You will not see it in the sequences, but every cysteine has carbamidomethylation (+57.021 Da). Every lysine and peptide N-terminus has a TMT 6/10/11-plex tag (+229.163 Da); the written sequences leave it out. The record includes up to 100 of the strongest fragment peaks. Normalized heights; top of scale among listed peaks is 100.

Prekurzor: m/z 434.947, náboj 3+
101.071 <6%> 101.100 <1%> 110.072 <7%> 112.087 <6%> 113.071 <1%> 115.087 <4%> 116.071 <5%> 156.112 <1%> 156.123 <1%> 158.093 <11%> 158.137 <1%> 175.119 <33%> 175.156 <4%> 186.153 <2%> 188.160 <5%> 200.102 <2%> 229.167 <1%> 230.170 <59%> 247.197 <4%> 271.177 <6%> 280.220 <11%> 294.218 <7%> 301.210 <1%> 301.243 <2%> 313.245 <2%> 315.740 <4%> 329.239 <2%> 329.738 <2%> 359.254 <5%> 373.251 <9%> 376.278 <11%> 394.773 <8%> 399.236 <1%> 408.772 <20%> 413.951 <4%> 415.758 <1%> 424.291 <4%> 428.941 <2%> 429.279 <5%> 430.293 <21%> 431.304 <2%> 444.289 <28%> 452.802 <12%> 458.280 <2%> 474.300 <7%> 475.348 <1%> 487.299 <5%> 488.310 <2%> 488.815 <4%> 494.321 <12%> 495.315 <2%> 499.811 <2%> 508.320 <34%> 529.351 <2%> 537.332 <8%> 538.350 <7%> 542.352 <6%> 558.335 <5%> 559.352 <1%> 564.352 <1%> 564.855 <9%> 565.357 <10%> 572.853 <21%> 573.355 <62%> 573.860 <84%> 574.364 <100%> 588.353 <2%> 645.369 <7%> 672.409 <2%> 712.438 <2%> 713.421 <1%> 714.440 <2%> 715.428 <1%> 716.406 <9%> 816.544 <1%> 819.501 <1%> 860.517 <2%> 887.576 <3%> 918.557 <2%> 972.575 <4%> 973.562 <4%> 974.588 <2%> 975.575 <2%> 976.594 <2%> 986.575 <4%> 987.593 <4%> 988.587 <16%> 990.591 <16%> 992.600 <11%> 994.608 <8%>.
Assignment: KASAAQLR [99%]
Calculated monoisotopic mass: 1301.8185 Da; Share of listed intensity explained: 31%; Backbone bonds with an ion: 7 of 7; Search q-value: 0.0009; Source protein: NEDD8-conjugating enzyme Ubc12 (Ube2m, P61082); Stretches of unproven order: none
Fragment annotation: tag ion (230.170); b6(2+) (508.320); y1 (175.119); b5(2+) (444.289); b4(2+) (408.772); y1-NH3 (158.093); b3(2+) (373.251); y7 (716.406); b1(2+) (294.218); y6 (645.369); imm Q (101.071); imm R-NH3 (112.087); y2-NH3 (271.177); y4 (487.299); y5 (558.335); b5 (887.576); parent-H2O(3+) (428.941); b6-NH3(2+) (499.811); b2(2+) (329.738); y3-NH3 (399.236)

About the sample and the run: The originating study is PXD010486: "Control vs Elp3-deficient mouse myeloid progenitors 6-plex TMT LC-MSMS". The sample originates from Mus musculus. The study asks how loss of the tRNA-modifying Elongator subunit Elp3 changes the proteome of mouse bone marrow myeloid progenitors. Three pooled control (Elp3fl/fl) and three Elp3-deficient (Elp3fl/fl vav-iCre) samples were labelled with TMT 6-plex, combined and analysed together. The sample: material: bone marrow myeloid progenitor cells (Lineage- Sca1- Kit+); genotypes mixed: control (Elp3 floxed) and Elp3-deficient (Elp3 floxed vav-iCre), 3 each. Cleavage enzyme: trypsin. Note that the instrument was Q Exactive.